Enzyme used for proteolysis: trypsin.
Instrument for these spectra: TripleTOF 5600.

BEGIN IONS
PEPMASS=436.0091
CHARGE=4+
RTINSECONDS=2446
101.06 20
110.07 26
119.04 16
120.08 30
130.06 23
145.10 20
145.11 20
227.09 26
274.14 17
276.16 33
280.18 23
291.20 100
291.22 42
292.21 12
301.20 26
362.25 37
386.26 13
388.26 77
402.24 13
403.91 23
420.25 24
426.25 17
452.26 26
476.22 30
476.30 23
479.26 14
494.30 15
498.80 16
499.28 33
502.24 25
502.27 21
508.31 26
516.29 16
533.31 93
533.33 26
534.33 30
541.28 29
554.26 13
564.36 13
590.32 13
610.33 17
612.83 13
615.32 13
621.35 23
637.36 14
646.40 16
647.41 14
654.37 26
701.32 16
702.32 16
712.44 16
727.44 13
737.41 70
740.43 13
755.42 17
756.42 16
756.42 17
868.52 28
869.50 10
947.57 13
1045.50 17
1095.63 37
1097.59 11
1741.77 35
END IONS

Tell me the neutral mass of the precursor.
Mass (neutral) 1740.007 Da, computed as (m/z − 1.00728) × 4.

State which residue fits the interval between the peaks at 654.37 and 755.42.
A difference of 101.05 is observed; it matches threonine (T), residue mass 101.05.

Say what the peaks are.
y1 (291.22), y2 (362.25), y3 (476.30), y4-NH3 (516.29), y4 (533.31), b4 (541.28), y5 (646.40), b5 (654.37), b6-H2O (737.41), b6 (755.42), b9 (1095.63)

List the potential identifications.
[iTRAQ4plex]-HTSALTLQVLGNAK[iTRAQ4plex] [99%]